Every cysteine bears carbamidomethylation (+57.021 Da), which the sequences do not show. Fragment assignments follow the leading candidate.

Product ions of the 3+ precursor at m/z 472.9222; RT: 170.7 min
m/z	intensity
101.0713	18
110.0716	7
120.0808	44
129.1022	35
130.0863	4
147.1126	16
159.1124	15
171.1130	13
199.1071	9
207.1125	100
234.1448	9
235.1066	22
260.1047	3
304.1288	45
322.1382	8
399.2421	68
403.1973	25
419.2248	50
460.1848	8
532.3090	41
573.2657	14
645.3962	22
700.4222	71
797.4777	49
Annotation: y1 +K = 147.11; y2 +S = 234.14; y4 +GQ = 419.22; y5 +L = 532.31; y6 +L = 645.40; b2 +MQ = 260.10; b4 +EA = 460.18; b5 +L = 573.27; y1-H2O = 129.10; y1-NH3 = 130.09; imm. Q = 101.07
Putative IDs:
#1 MQEALAQLLGQSK 99%
Chemical formula: C60H105N17O20S; Monoisotopic mass: 1415.7442 Da; Matched intensity: 32%; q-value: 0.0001; Taxon: Pseudomonas putida; Observed mass: 1415.745 Da

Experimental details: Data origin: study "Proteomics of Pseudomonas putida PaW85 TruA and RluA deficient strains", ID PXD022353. The sample comes from Pseudomonas putida KT2440. Sample details: strain: PaW85 (KT2440 isogenic); material: whole cells; genotype: truA deletion; medium: M9 glucose + casamino acids; time: mid-log phase. Enzymatic digestion was performed using trypsin. Analysis was carried out on LTQ Orbitrap XL.